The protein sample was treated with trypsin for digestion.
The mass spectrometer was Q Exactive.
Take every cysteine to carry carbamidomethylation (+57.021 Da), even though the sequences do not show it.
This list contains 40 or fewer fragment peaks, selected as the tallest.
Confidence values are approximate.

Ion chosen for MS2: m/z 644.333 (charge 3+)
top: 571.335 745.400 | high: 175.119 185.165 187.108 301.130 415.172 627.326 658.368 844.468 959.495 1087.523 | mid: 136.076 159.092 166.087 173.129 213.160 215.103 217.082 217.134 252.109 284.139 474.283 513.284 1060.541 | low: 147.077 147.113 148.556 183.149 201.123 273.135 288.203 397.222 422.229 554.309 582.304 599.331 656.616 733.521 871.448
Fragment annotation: Imm-Y = 136.076; Imm-W = 159.092; y1 = 175.119; a2 = 185.165; int VS = 187.108; b2 = 213.160; int DV = 215.103; int TD = 217.082; int HN = 252.109; int YH-CO = 273.135; int PW = 284.139; y2 = 288.203; int YH = 301.130; int PWL = 397.222; int YHN = 415.172; y3 = 474.283; b4 = 513.284; y4-NH3 = 554.309; y4 = 571.335; a5 = 599.331; b5 = 627.326; y5 = 658.368; y6 = 745.400; y7 = 844.468; b7 = 871.448; y8 = 959.495; y9 = 1060.541; b9 = 1087.523
Match: VLYHNPFTDVSSPWLR [0.99]
Modifications: none
Chemical formula: C91H131N23O24
Monoisotopic mass: 1929.9737 Da
Matched intensity: 92%
Bonds covered: 12 of 15
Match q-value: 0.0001
Neutral mass: 1929.977 Da